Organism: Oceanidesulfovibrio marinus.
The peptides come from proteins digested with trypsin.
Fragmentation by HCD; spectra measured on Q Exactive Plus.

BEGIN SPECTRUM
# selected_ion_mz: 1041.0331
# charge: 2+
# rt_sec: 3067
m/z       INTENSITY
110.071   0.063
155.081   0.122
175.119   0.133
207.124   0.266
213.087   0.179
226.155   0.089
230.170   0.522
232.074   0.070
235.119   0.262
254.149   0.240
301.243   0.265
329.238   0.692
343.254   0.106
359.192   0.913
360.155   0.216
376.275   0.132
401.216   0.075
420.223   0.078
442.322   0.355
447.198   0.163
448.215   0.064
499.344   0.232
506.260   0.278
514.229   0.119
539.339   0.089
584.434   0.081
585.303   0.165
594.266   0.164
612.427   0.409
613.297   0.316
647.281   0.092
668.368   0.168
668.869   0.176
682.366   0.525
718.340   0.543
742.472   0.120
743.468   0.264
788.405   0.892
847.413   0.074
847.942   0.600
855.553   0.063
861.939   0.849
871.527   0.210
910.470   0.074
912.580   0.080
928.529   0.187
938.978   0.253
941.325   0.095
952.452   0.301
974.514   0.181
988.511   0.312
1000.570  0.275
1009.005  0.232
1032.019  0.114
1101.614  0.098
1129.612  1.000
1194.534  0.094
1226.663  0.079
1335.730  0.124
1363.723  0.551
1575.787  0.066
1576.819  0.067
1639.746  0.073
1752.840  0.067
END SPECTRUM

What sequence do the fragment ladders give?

The precursor's neutral mass is 2080.052 Da, given m/z 1041.0331 and charge 2+.

Here is the y series, read from the C-terminus and starting from water plus a proton (19.018):
y? 359.192: +340.174 = a gap (residues unknown)
y? 506.260: +147.068 = F
y? 718.340: +212.080 = a gap, perhaps D + P
y? 952.452: +234.112 = a gap, perhaps A + Y, or F + S, or H + P
y? 1639.746: +687.294 = a gap (residues unknown)
y? 1752.840: +113.094 = L/I
From the last y ion to the whole peptide (MH+): 328.22 = V with the terminal +229.16

b series read N-terminus first; origin at a proton (1.007):
b1 329.238: +328.231 = V with the terminal +229.16
b2 442.322: +113.084 = L/I
b3 499.344: +57.022 = G
b4 612.427: +113.083 = L/I
b5 743.468: +131.041 = M
b6 871.527: +128.059 = Q
b7 1000.570: +129.043 = E
b8 1129.612: +129.042 = E
b9 1226.663: +97.051 = P
b10 1363.723: +137.060 = H

Partial sequence: [TMT6plex]-VLGLMQEEPH[gap 212.080]F[gap 340.174]. Each L may be isoleucine.

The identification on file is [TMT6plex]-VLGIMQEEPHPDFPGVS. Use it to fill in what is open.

212.080 = PD (calculated 212.080)
340.174 = PGVS (calculated 340.175)
Peptide mass: 2080.050 Da (calculated).

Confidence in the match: 99%
Fragment annotation:
359.192  y4
506.260  y5
718.340  y7
952.452  y9
1639.746  y15
1752.840  y16
329.238  b1
442.322  b2
499.344  b3
612.427  b4
743.468  b5
871.527  b6
1000.570  b7
1129.612  b8
1226.663  b9
1363.723  b10
682.366  b10²⁺
788.405  b12²⁺
861.939  b13²⁺
910.470  b14²⁺
938.978  b15²⁺
988.511  b16²⁺
301.243  a1
584.434  a4
1101.614  a8
1335.730  a10
1032.019  prec-H2O²⁺
155.081  PG internal
207.124  PH-CO internal
213.087  PD internal
235.119  PH internal
254.149  PGV internal
360.155  PDF internal
401.216  FPGV internal
447.198  PHPD internal
514.229  PDFPG internal
594.266  PHPDF internal
613.297  PDFPGV internal
110.071  immonium H
230.170  cleaved tag